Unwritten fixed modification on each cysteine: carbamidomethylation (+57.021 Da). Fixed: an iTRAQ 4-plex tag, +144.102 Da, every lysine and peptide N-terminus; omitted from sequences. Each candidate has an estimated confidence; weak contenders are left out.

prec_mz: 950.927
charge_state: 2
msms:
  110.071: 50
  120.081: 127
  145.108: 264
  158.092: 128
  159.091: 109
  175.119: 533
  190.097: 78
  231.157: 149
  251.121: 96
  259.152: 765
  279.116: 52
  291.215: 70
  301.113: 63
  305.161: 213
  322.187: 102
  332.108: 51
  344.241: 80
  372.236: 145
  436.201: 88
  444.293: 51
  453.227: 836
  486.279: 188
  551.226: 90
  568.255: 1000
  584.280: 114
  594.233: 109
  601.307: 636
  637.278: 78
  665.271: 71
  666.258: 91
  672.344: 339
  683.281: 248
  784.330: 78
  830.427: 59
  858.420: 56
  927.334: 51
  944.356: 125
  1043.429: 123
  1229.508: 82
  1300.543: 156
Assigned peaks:
175.119  y1
322.187  y2
453.227  y3
568.255  y4
683.281  y5
784.330  y6
944.356  y7
1043.429  y8
1229.508  y9
1300.543  y10
259.152  b1
372.236  b2
486.279  b3
601.307  b4
672.344  b5
858.420  b6
158.092  y1-NH3
305.161  y2-NH3
436.201  y3-NH3
551.226  y4-NH3
665.271  y5-H2O
666.258  y5-NH3
927.334  y7-NH3
584.280  b4-NH3
231.157  a1
344.241  a2
830.427  a6
251.121  int(MF-CO)
279.116  int(MF)
301.113  int(NDA)
332.108  int(TN[+0.9840]D)
120.081  F immonium
159.091  W immonium
145.108  intact tag
Best match: NINDAWVCTN[+0.9840]DMFR - 99%
Modifications: deamidation on N10
Theoretical neutral mass: 1899.8366 Da
Neutral mass: 1899.839 Da
Stretches of unproven order: none

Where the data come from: The sample derives from Mus musculus. Pooled sperm proteins reduced with DTT, alkylated with iodoacetamide, trypsin digested overnight, iTRAQ labelled; analysed on a Q Exactive. Recorded for this sample: material: sperm; itraq mix: Cmtm4 knockout and wild type. Enzymatic digestion was performed using trypsin. The experiment used Q Exactive as its mass spectrometer.